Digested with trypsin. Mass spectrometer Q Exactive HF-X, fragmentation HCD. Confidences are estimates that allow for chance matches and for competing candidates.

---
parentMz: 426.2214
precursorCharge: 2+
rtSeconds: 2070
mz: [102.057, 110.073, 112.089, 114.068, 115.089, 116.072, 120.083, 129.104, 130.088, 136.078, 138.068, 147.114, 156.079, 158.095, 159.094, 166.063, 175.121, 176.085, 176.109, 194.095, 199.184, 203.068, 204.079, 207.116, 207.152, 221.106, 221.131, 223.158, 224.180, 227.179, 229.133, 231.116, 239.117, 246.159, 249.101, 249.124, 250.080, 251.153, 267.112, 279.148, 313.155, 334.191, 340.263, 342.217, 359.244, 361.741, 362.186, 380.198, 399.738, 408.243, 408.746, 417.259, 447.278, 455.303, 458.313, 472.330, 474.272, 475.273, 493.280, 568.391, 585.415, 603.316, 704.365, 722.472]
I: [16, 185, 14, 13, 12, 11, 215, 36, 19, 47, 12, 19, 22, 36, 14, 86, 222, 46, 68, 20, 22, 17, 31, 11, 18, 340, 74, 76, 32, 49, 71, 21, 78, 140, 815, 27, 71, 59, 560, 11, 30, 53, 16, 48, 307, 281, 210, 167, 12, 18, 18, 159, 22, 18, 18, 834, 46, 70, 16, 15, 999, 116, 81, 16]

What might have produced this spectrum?
FTEDALR
Chance of being right: 0.95

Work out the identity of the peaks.
immonium E: 102.057
immonium R-NH3: 112.089
immonium F: 120.083
y1-NH3: 158.095
y1: 175.121
a2: 221.131
b2-H2O: 231.116
b2: 249.124
y3-NH3: 342.217
y3: 359.244
y4: 474.272
y5: 603.316
y6: 704.365
Further peaks fit a co-eluting peptide: EHILLAR (2+), giving y2 246.159, b2 267.112, b3 380.198, y4 472.330, b4 493.280, y5 585.415, y6 722.472